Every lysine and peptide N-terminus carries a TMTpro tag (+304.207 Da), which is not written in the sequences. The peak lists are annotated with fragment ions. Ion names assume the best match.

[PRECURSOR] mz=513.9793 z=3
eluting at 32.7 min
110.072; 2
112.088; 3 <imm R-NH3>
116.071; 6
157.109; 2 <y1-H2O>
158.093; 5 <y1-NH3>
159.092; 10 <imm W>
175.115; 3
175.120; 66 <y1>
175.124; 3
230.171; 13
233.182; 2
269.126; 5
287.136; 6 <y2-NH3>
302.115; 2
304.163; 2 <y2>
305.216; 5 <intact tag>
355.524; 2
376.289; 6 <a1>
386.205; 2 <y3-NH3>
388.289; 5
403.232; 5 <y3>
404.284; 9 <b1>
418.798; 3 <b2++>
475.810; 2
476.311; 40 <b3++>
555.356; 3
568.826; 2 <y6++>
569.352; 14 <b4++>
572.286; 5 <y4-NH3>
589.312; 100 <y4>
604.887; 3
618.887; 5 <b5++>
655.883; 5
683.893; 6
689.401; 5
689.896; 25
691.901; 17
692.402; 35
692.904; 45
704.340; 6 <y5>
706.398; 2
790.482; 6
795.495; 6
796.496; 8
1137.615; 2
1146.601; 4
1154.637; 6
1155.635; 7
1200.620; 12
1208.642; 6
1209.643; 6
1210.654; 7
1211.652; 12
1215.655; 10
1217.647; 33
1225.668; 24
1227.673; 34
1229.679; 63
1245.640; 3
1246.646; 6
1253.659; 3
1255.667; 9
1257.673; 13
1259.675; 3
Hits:
1) VKDWVER, very strong, 99%
Modifications: only the fixed ones; Elemental formula: C58[13C]14H116N14[15N]4O18; Calculated monoisotopic mass: 1538.9066 Da; Precursor mass error: +6.1 ppm; Bonds covered: 6 of 6; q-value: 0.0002; Protein's organism: Mus musculus; Residues whose order the peaks leave open: none

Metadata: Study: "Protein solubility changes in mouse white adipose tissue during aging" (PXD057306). Organism: Mus musculus. The study examines how protein solubility (the insoluble proteome) changes in mouse white adipose tissue with aging. Soluble and insoluble tissue fractions were labeled with 18-plex TMT, pooled into one mix, and analyzed as a series of basic pH reverse phase fractions. The sample: run type: fraction series; material: white adipose tissue; fraction: basic pH reverse phase fraction 34. The peptides result from digestion with trypsin. Peptides were fragmented with HCD and the spectra were recorded on Q Exactive HF.